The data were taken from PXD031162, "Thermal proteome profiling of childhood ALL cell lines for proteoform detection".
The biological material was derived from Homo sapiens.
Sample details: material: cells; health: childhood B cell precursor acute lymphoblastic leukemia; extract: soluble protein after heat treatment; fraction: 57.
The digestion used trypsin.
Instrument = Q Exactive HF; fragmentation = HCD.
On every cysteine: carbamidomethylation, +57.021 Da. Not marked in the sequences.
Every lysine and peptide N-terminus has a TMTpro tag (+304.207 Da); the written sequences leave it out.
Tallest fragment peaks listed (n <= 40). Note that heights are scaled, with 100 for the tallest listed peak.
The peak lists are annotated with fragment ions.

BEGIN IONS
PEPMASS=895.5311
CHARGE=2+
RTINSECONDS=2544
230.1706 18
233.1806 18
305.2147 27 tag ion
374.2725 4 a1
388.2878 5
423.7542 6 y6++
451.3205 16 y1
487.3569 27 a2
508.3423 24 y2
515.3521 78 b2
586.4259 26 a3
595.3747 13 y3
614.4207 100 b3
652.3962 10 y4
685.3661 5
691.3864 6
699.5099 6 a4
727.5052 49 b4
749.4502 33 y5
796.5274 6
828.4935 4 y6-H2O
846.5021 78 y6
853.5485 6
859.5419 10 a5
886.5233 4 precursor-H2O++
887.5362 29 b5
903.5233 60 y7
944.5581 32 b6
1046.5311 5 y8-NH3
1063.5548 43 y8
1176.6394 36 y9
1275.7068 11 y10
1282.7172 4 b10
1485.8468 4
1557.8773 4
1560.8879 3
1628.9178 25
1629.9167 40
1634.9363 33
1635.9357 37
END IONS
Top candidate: PLVLCGPPGSGK
Est. probability: 99%
Chemical formula: C68[13C]14H138N16[15N]4O21S; Monoisotopic mass: 1789.0417 Da; Error: +3.3 ppm; Matched intensity: 78%; Bond coverage: 10 of 11; From protein: Cytoplasmic dynein 1 heavy chain 1 (DYNC1H1, Q14204); Taxon: Homo sapiens; Residues whose order the peaks leave open: P1-L2